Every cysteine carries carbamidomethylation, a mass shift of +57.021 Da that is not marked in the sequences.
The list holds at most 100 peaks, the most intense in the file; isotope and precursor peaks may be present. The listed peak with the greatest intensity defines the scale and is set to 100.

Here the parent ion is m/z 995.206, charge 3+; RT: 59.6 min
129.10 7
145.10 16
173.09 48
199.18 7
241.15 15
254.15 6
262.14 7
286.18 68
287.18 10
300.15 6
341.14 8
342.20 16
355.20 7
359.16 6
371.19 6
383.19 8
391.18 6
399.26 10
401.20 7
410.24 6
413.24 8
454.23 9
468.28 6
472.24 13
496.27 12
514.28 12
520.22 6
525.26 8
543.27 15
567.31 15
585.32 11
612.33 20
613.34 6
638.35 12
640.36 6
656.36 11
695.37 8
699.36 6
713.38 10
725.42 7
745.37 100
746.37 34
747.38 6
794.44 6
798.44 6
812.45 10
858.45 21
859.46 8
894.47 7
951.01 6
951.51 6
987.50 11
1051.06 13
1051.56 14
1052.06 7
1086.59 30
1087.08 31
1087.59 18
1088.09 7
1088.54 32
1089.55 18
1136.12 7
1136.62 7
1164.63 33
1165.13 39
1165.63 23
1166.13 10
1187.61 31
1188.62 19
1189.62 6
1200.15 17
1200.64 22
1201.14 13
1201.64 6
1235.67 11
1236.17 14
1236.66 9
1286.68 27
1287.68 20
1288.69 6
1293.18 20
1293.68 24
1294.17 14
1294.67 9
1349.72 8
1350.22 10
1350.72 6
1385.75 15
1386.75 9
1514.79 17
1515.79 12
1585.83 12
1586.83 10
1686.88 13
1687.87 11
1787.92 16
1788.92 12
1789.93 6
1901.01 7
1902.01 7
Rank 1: TALLDAAGVASLLTTAEVVVTEIPKEEKD (0.99)
Modifications: none
Molecular formula: C131H223N31O47
Calculated mass: 2982.6013 Da
Share of listed intensity explained: 91%
Cleavages seen: 24 of 28
Protein's organism: Homo sapiens
Residues the ladder does not order: T1-A2, S11-L12, P24-K25, K28-D29
Peak labels:
- a2, 145.10
- b2, 173.09
- y2, 262.14
- b3, 286.18
- b3 M+1, 287.18
- LDA internal, 300.15
- LLD internal, 342.20
- PKE internal, 355.20
- LDAA internal, 371.19
- y3, 391.18
- b4, 399.26
- TAEV internal, 401.20
- ALLD internal, 413.24
- EIPK internal, 468.28
- b5-H2O, 496.27
- b5, 514.28
- y4, 520.22
- b6-H2O, 567.31
- b6, 585.32
- PKEEK internal, 612.33
- PKEEK internal M+1, 613.34
- b7-H2O, 638.35
- b7, 656.36
- b8-H2O, 695.37
- b8, 713.38
- y6, 745.37
- y6 M+1, 746.37
- y6 M+2, 747.38
- b9-H2O, 794.44
- b9, 812.45
- y7, 858.45
- y7 M+1, 859.46
- y16(2+), 894.47
- y17(2+), 951.01
- y17(2+) M+1, 951.51
- y8, 987.50
- y19(2+), 1051.06
- y19(2+) M+1, 1051.56
- y19(2+) M+2, 1052.06
- y20(2+), 1086.59
- y20(2+) M+1, 1087.08
- y20(2+) M+2, 1087.59
- y20(2+) M+3, 1088.09
- y9, 1088.54
- y9 M+1, 1089.55
- y21(2+), 1136.12
- y21(2+) M+1, 1136.62
- y22(2+), 1164.63
- y22(2+) M+1, 1165.13
- y22(2+) M+2, 1165.63
- y22(2+) M+3, 1166.13
- y10, 1187.61
- y10 M+1, 1188.62
- y10 M+2, 1189.62
- y23(2+), 1200.15
- y23(2+) M+1, 1200.64
- y23(2+) M+2, 1201.14
- y23(2+) M+3, 1201.64
- y24(2+), 1235.67
- y24(2+) M+1, 1236.17
- y24(2+) M+2, 1236.66
- y11, 1286.68
- y11 M+1, 1287.68
- y11 M+2, 1288.69
- y25(2+), 1293.18
- y25(2+) M+1, 1293.68
- y25(2+) M+2, 1294.17
- y25(2+) M+3, 1294.67
- y26(2+), 1349.72
- y26(2+) M+1, 1350.22
- y26(2+) M+2, 1350.72
- y12, 1385.75
- y12 M+1, 1386.75
- y13, 1514.79
- y13 M+1, 1515.79
- y14, 1585.83
- y14 M+1, 1586.83
- y15, 1686.88
- y15 M+1, 1687.87
- y16, 1787.92
- y16 M+1, 1788.92
- y16 M+2, 1789.93
- y17, 1901.01
- y17 M+1, 1902.01

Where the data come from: The sample was taken from Homo sapiens. The fragments were produced by HCD.